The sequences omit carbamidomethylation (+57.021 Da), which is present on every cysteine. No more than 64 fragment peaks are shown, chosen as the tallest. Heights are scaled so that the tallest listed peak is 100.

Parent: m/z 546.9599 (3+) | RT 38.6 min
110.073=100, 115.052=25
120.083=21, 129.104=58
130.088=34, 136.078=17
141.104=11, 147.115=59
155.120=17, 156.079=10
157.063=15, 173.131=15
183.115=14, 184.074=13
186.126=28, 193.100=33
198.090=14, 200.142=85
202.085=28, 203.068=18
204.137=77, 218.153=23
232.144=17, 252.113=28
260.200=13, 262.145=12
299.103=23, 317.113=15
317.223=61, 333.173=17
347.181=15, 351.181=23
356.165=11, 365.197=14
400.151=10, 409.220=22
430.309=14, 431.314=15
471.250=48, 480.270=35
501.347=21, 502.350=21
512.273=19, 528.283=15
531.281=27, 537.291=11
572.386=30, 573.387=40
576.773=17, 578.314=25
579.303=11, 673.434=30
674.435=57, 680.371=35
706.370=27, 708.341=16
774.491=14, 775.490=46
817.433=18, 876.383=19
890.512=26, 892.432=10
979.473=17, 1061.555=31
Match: NIHNVPFHYEQIK
Confidence: secure, 99%
Precursor mass error: +16.1 ppm; Matched intensity: 39%; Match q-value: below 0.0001; Precursor neutral mass: 1637.858 Da; Stretches of unproven order: N1-I2, N4-V5, P6-F7, Y9-Q11
Ion assignments:
110.073 → imm H
120.083 → imm F
129.104 → y1-H2O
130.088 → y1-NH3
136.078 → imm Y
147.115 → y1
200.142 → a2
260.200 → y2
351.181 → internal HNV
365.197 → b3
409.220 → y6++
471.250 → b8-H2O++
531.281 → y8++
578.314 → b5
680.371 → y5
706.370 → y11++
817.433 → y6
1061.555 → y8

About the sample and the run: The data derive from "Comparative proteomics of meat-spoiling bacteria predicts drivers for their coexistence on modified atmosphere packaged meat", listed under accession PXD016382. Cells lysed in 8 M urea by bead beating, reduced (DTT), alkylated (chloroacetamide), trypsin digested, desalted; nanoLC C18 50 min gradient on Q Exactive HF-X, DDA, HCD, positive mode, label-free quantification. Sample details: material: bacterial cells; medium: meat simulation medium; time: exponential growth phase. Proteins were cut into peptides with trypsin. Spectra were recorded on Q Exactive HF-X using HCD fragmentation.